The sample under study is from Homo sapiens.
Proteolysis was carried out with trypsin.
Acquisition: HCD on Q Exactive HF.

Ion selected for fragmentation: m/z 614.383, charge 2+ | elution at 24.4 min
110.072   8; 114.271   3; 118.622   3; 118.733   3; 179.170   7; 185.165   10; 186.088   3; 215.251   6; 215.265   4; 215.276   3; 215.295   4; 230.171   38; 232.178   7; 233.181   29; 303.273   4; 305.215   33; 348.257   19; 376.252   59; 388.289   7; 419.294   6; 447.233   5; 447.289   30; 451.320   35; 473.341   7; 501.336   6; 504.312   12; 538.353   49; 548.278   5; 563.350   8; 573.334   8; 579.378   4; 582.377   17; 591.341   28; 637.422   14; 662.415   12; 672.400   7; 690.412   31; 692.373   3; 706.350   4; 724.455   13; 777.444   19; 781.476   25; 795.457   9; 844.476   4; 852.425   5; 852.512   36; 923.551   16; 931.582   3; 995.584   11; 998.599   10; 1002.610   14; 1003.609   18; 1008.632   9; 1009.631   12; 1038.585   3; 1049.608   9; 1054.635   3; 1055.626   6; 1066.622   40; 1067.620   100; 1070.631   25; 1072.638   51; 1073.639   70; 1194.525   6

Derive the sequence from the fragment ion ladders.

Precursor m/z 614.383, charge 2+, neutral mass 1226.751 Da.

y series, reading in from the C-terminus, initial value water plus a proton (19.018):
y1 451.320: +432.302 = K(+304.21)
y2 538.353: +87.033 = S
y3 637.422: +99.069 = V
y4 724.455: +87.033 = S
y5 781.476: +57.021 = G
y6 852.512: +71.036 = A
From the last y ion to the whole peptide (MH+): 375.25 = A with the terminal +304.21

b series, reading in from the N-terminus, initial value a proton (1.007):
b1 376.252: +375.245 = A with the terminal +304.21
b2 447.289: +71.037 = A
b3 504.312: +57.023 = G
b4 591.341: +87.029 = S
b5 690.412: +99.071 = V
b6 777.444: +87.032 = S
Last b -> MH+ - H2O (whole peptide): 432.30 = K(+304.21)

The peptide [TMTpro]-AAGSVSK[TMTpro] is the match, with a theoretical mass of 1226.748 Da.

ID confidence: 99%
Ions assigned: 451.320: y1+, 538.353: y2+, 637.422: y3+, 724.455: y4+, 781.476: y5+, 852.512: y6+, 376.252: b1+, 447.289: b2+, 504.312: b3+, 591.341: b4+, 690.412: b5+, 777.444: b6+, 573.334: b4-H2O+, 672.400: b5-H2O+, 348.257: a1+, 419.294: a2+, 563.350: a4+, 662.415: a5+, 305.215: intact tag